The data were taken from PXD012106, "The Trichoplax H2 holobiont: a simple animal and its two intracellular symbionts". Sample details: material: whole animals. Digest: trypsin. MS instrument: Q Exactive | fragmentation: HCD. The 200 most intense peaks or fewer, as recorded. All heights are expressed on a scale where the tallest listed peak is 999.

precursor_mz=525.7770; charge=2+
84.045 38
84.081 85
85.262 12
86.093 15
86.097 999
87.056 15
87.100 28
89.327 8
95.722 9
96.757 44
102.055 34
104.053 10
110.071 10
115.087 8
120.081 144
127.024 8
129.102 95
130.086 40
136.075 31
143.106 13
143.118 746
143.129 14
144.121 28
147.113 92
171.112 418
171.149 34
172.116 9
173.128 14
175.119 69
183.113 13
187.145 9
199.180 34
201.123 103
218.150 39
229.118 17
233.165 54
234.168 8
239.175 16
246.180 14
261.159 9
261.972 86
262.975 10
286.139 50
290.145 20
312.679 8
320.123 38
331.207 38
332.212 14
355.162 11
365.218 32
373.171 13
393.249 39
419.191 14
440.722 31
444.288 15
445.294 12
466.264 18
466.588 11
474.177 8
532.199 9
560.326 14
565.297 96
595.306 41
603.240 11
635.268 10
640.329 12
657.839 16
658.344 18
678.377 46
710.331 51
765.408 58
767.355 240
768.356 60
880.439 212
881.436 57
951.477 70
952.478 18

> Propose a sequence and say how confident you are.
VADSIGDFVK - near certain

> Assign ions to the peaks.
imm(K-NH3) (84.081) | imm(L/I) (86.097) | imm(L/I)+i (87.100) | imm(F) (120.081) | y1-H2O (129.102) | y1-NH3 (130.086) | a2 (143.118) | a2+i (144.121) | y1 (147.113) | b2 (171.112) | b2+i (172.116) | int. SI-CO (173.128) | int. SI-H2O (183.113) | int. SI (201.123) | y2 (246.180) | b3 (286.139) | int. GDF (320.123) | b4-H2O (355.162) | b4 (373.171) | y3 (393.249) | int. GDFV (419.191) | y8^2 (440.722) | y5 (565.297) | y6 (678.377) | y7 (765.408) | y8 (880.439) | y8+i (881.436) | y9 (951.477) | y9+i (952.478)

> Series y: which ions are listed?
y1, y2, y3, y5, y6, y7, y8 and y9.